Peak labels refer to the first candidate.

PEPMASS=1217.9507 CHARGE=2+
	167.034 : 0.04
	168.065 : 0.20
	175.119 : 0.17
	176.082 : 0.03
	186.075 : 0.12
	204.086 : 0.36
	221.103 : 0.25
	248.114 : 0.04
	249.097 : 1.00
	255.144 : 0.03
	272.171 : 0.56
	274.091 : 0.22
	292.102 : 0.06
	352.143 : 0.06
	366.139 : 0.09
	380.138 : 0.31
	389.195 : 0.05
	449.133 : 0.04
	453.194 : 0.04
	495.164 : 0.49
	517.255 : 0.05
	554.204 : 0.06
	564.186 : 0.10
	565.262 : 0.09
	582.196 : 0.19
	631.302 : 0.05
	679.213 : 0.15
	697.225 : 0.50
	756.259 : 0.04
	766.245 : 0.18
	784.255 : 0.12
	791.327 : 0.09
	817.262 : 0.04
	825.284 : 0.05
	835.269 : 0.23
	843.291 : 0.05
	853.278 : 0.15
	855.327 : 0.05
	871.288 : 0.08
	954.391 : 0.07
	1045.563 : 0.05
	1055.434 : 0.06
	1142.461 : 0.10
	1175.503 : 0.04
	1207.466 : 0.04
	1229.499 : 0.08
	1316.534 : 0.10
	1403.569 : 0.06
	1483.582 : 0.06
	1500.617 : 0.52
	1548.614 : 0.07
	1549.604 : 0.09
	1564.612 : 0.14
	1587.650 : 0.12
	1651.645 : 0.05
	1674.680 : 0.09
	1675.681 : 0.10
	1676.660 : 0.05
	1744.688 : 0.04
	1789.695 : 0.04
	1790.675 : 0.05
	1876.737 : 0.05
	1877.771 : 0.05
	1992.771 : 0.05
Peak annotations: 249.097 [b2], 1500.617 [y13-CH4SO], 697.225 [b6], 495.164 [b4], 380.138 [b3], 221.103 [a2], 582.196 [b5], 766.245 [b7-H2O], 175.119 [y1], 679.213 [b6-H2O], 853.278 [b8-H2O], 1564.612 [y13], 784.255 [b7], 1587.650 [y14-CH4SO], 1675.681 [y15-CH4SO M+1], 1316.534 [y11-CH4SO], 564.186 [b5-H2O], 791.327 [y6-CH4SO], 1674.680 [y15-CH4SO], 871.288 [b8], 1229.499 [y10-CH4SO], 954.391 [y7-CH4SO], 554.204 [a5], 1403.569 [y12-CH4SO], 352.143 [a3], 1055.434 [y8-CH4SO], 1651.645 [y14], 855.327 [y6], 843.291 [a8], 389.195 [y3-CH4SO], 517.255 [y4-CH4SO], 1876.737 [y17-CH4SO], 756.259 [a7], 453.194 [y3], 449.133 [int(MDSD)]
Hits: {"[Gln->pyro-Glu]-QHMDSDSSPSSSSTYC[Carbamidomethyl]NQM[Oxidation]MR": 0.55, "[Gln->pyro-Glu]-QHMDSDSSPSSSSTYC[Carbamidomethyl]NQMM[Oxidation]R": 0.45}

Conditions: The sample under study is from Homo sapiens. Proteins were proteolysed with trypsin. Mass spectrometer: Q Exactive. Fragmentation method: HCD.